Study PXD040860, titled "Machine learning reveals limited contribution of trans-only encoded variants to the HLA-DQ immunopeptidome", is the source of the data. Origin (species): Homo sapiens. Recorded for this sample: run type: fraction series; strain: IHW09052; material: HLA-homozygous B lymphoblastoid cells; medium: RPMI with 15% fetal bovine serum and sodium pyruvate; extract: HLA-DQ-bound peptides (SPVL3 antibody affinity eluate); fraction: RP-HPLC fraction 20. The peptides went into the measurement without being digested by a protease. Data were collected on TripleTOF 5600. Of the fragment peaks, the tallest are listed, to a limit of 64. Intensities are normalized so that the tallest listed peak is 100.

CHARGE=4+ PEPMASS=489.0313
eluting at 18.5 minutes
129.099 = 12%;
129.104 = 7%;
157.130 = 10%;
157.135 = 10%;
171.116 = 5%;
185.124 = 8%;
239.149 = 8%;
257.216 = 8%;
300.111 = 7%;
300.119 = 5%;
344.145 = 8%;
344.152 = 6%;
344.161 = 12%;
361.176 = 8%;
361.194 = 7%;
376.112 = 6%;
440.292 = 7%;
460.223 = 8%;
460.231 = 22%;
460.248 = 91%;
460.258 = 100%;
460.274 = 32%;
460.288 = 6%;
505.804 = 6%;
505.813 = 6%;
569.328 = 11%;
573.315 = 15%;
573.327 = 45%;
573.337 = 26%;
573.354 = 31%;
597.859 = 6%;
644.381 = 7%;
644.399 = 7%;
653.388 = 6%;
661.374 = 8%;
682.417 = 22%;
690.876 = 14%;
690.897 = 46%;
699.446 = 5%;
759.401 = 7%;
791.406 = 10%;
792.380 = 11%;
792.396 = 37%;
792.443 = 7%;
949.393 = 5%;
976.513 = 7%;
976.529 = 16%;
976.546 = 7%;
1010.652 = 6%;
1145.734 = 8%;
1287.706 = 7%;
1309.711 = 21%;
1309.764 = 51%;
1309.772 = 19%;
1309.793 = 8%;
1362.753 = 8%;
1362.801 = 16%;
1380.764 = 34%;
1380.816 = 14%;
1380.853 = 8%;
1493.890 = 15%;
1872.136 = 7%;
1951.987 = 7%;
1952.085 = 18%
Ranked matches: {"TPKLEIKVTPSDAIVREG": "99%"}
PTMs: none
Elemental formula: C86H149N23O28
Monoisotopic mass: 1952.0942 Da
Error: +0.9 ppm
From protein: B-cell receptor CD22 (CD22, P20273)
Location: 241-258
Protein's organism: Homo sapiens
Neutral mass: 1952.096 Da
Order not shown by the fragments: T1-L4, K7-T9, P10-S11, R16-G18
Peak annotations:
460.248  y4
690.897  b13^2+
1380.764  b13
573.337  y5
682.417  b6
1309.711  b12
569.328  b5
1362.753  b13-H2O
361.176  y3
759.401  y7
644.381  y6
440.292  b4
344.152  y3-NH3
597.859  b11^2+
505.813  b9^2+
300.119  int(PSD)
171.116  a2